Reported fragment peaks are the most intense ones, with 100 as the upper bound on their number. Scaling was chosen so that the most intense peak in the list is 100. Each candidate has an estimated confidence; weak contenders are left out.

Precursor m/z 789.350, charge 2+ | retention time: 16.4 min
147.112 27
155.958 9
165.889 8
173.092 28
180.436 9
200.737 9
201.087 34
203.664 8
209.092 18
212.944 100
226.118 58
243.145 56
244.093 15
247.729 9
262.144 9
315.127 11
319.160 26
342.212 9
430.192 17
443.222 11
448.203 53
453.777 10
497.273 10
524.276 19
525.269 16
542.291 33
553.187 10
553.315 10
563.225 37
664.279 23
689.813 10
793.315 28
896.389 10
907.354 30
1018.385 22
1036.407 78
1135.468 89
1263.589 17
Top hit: AENKVENETDEGDK
ID confidence: very high
PTMs: none
Monoisotopic mass: 1576.6853 Da
Intensity explained: 70%
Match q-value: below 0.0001
Source protein: SWI/SNF complex subunit SMARCC1 (SMARCC1, Q92922)
Taxon: Homo sapiens
What each peak is:
147.112,y1
262.144,y2
319.160,y3
448.203,y4
563.225,y5
664.279,y6
793.315,y7
907.354,y8
1036.407,y9
1135.468,y10
1263.589,y11
201.087,b2
315.127,b3
443.222,b4
542.291,b5
430.192,y4-H2O
1018.385,y9-H2O
524.276,b5-H2O
525.269,b5-NH3
173.092,a2
243.145,internal NK
244.093,internal EN
342.212,internal NKV

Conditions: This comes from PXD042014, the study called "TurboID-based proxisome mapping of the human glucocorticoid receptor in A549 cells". Species sampled: Homo sapiens. Sample details: strain: A549; material: cells; extract: streptavidin pull-down of biotinylated proteins. Digestion of the proteins employed trypsin. MS instrument: Q Exactive HF | fragmentation: HCD.